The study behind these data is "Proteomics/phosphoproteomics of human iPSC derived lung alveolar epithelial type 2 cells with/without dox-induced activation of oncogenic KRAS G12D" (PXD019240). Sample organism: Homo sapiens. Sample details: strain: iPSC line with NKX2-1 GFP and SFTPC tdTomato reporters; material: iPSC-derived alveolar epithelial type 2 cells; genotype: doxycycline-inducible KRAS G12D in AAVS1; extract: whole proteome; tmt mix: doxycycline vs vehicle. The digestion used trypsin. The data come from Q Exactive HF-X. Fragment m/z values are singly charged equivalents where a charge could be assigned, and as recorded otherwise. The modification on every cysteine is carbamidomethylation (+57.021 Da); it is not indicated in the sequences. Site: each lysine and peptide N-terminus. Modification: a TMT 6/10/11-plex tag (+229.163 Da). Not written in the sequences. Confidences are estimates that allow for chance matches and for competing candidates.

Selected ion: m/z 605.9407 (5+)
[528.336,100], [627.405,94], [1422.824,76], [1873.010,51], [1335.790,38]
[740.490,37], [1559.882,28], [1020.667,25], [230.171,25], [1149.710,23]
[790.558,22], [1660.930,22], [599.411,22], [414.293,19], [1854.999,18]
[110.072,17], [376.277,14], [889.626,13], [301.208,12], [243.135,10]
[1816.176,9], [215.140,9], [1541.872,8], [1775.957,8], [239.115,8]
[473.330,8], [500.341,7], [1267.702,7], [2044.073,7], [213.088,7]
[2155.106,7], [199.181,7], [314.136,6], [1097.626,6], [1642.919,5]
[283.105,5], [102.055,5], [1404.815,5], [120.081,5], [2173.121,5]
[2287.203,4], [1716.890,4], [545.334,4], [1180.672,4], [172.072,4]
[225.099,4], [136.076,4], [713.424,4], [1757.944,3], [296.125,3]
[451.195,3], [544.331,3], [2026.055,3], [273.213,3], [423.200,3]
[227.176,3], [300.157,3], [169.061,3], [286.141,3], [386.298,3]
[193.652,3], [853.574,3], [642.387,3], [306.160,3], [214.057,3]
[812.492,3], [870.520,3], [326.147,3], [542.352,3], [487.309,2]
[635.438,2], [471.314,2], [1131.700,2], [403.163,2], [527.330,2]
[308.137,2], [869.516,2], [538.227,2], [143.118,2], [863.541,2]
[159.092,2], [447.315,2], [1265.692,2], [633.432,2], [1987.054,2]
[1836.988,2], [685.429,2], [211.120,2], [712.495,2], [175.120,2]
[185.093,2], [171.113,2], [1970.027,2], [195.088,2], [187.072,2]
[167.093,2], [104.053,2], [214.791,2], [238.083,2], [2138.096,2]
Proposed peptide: AINVLLEGNPDTHSWEMVGKK (almost certain, 99%)
Modifications: only the fixed ones | Monoisotopic mass: 3024.6675 Da | Share of listed intensity explained: 86% | Bonds covered: 19 of 20 | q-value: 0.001 | Observed mass: 3024.667 Da | Residues the ladder does not order: G19-K20
Identified fragments:
* 528.34 = b3+
* 627.41 = b4+
* 1422.82 = y8+
* 1873.01 = y12+
* 1335.79 = y7+
* 740.49 = b5+
* 1559.88 = y9+
* 1020.67 = y5+
* 230.17 = cleaved tag
* 1149.71 = y6+
* 790.56 = y3+
* 1660.93 = y10+
* 599.41 = a4+
* 414.29 = b2+
* 1855.00 = y12-H2O+
* 110.07 = imm. H
* 376.28 = y1+
* 889.63 = y4+
* 301.21 = b1+
* 243.14 = internal LE
* 215.14 = internal LE-CO
* 1541.87 = y9-H2O+
* 1775.96 = y11+
* 239.12 = internal TH
* 500.34 = a3+
* 2044.07 = y14+
* 213.09 = internal PD
* 2155.11 = y15-H2O+
* 199.18 = internal LL-CO
* 314.14 = internal PDT
* 1642.92 = y10-H2O+
* 102.06 = imm. E
* 1404.82 = y8-H2O+
* 2173.12 = y15+
* 172.07 = internal GN
* 225.10 = internal HS
* 1757.94 = y11-H2O+
* 296.13 = internal PDT-H2O
* 451.20 = internal PDTH
* 2026.06 = y14-H2O+
* 273.21 = a1+
* 227.18 = internal LL
* 300.16 = internal LEG
* 169.06 = internal EG-H2O
* 386.30 = a2+
* 853.57 = b6+
* 326.15 = internal THS
* 1131.70 = y6-H2O+
* 403.16 = internal SWE
* 308.14 = internal THS-H2O
* 538.23 = internal PDTHS
* 159.09 = imm. W
* 1987.05 = y13+
* 211.12 = internal TH-CO
* 712.50 = a5+
* 185.09 = internal PD-CO
* 1970.03 = y13-NH3+
* 187.07 = internal EG
* 104.05 = imm. M